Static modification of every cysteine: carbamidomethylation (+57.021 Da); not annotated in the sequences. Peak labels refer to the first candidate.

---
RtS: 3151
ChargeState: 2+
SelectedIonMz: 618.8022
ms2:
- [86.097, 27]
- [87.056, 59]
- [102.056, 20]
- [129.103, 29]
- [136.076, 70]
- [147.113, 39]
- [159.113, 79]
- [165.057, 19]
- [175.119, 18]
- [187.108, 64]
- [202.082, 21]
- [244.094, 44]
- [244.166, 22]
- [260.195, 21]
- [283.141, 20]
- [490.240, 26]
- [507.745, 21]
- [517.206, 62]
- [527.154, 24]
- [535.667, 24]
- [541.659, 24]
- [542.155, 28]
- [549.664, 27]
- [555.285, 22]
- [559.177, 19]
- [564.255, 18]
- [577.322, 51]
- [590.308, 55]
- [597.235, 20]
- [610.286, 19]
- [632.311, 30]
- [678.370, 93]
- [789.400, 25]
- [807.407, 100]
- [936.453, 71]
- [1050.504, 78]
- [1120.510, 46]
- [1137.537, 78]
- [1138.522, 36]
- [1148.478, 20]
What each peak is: y7 807.407; y6 678.370; a2 159.113; y10 1137.537; y9 1050.504; y8 936.453; b2 187.108; N immonium 87.056; y5 577.322; y10-NH3 1120.510; int NE 244.094; y1 147.113; y1-H2O 129.103; L/I immonium 86.097; y7-H2O 789.400; y2 260.195; int SN 202.082; E immonium 102.056; b3-H2O 283.141; precursor-NH3++ 610.286
Assignment: VSNEETSETIK (secure)
Molecular formula: C50H85N13O23 | Monoisotopic mass: 1235.5881 Da | Mass error: +1.4 ppm | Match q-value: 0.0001 | Observed mass: 1235.590 Da

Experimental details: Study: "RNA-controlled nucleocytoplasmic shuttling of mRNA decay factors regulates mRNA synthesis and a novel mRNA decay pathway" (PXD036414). Sample: Saccharomyces cerevisiae. Recorded for this sample: treatment: anti-FLAG pull-down (bait Xrn1-FLAG); extract: SDS-PAGE in-gel tryptic digest. The sample was digested using trypsin. Acquisition details: instrument Q Exactive, fragmentation HCD.